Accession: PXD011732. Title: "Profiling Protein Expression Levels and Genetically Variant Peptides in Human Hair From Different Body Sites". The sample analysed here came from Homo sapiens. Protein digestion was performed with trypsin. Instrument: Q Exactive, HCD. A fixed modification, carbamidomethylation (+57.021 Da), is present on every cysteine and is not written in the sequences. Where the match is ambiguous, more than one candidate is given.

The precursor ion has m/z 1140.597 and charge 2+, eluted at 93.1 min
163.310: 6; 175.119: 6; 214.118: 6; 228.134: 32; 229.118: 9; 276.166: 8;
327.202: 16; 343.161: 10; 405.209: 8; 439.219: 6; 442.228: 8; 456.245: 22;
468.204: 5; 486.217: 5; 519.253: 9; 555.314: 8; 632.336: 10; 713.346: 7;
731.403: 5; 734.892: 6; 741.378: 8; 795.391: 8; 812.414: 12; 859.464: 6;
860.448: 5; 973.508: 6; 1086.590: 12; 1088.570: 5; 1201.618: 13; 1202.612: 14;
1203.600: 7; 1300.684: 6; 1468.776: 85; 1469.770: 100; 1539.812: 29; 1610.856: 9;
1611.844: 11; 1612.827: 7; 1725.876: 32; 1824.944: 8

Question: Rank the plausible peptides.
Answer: LNVEVDAAPAVDLNQVLNETR, very strong, 99%

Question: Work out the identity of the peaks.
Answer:
m/z 175.119: y1
m/z 214.118: internal NV
m/z 228.134: b2
m/z 229.118: internal VE
m/z 276.166: y2
m/z 327.202: b3
m/z 343.161: internal NVE
m/z 405.209: y3
m/z 439.219: b4-NH3
m/z 442.228: internal NVEV
m/z 456.245: b4
m/z 519.253: y4
m/z 555.314: b5
m/z 632.336: y5
m/z 731.403: y6
m/z 734.892: y13++
m/z 741.378: b7
m/z 795.391: b8-NH3
m/z 812.414: b8
m/z 859.464: y7
m/z 973.508: y8
m/z 1086.590: y9
m/z 1201.618: y10
m/z 1202.612: y10 isotope
m/z 1300.684: y11
m/z 1468.776: y13
m/z 1469.770: y13 isotope
m/z 1539.812: y14
m/z 1610.856: y15
m/z 1725.876: y16
m/z 1824.944: y17

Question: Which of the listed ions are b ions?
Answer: b2, b3, b4, b5, b7 and b8.

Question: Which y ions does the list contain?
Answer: y1, y2, y3, y4, y5, y6, y7, y8, y9, y10, y11, y13, y14, y15, y16 and y17.

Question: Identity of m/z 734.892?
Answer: m/z 734.892 is y13++: the last 13 residues (PAVDLNQVLNETR), charge 2+.

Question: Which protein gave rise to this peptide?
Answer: Keratin, type I cuticular Ha3-II (KRT33B, Q14525), residues 209 to 229.